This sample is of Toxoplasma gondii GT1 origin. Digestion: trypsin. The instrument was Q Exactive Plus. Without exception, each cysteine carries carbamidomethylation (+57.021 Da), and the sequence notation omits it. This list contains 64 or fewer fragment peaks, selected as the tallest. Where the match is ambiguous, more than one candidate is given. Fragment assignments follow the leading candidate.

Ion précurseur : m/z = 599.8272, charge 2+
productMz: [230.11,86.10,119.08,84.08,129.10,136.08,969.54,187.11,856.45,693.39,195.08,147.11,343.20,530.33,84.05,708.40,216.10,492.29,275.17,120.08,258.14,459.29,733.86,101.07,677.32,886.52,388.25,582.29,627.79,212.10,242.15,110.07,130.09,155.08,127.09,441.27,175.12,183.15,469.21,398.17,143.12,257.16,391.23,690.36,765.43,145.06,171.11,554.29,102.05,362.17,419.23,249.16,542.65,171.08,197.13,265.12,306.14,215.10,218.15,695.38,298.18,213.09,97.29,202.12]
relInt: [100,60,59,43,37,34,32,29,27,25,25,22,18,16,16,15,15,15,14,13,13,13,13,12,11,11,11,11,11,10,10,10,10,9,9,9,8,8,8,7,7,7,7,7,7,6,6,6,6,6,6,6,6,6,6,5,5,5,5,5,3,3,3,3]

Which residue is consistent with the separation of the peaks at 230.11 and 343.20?
A residue mass of 113.08, that of leucine or isoleucine (L/I), matches the observed gap of 113.09.

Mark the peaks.
| m/z | ion |
|---|---|
| 147.11 | y1 +K |
| 275.17 | y2 +Q |
| 388.25 | y3 +L |
| 459.29 | y4 +A |
| 530.33 | y5 +A |
| 693.39 | y6 +Y |
| 856.45 | y7 +Y |
| 969.54 | y8 +L |
| 230.11 | b2 +TQ |
| 343.20 | b3 +L |
| 129.10 | y1-H2O |
| 130.09 | y1-NH3 |
| 257.16 | y2-H2O |
| 258.14 | y2-NH3 |
| 212.10 | b2-H2O |
| 213.09 | b2-NH3 |
| 202.12 | a2 |
| 242.15 | internal QL |
| 306.14 | internal YAA |
| 398.17 | internal YYA |
| 419.23 | internal YAAL |
| 469.21 | internal YYAA |
| 84.05 | Q-NH3 immonium |
| 84.08 | K-NH3 immonium |
| 86.10 | L/I immonium |
| 101.07 | Q immonium |
| 136.08 | Y immonium |

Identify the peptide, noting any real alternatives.
TQLYYAALQK, probability 99%

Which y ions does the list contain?
y1, y2, y3, y4, y5, y6, y7 and y8.

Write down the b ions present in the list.
b2 and b3.

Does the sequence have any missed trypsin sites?
No site was missed.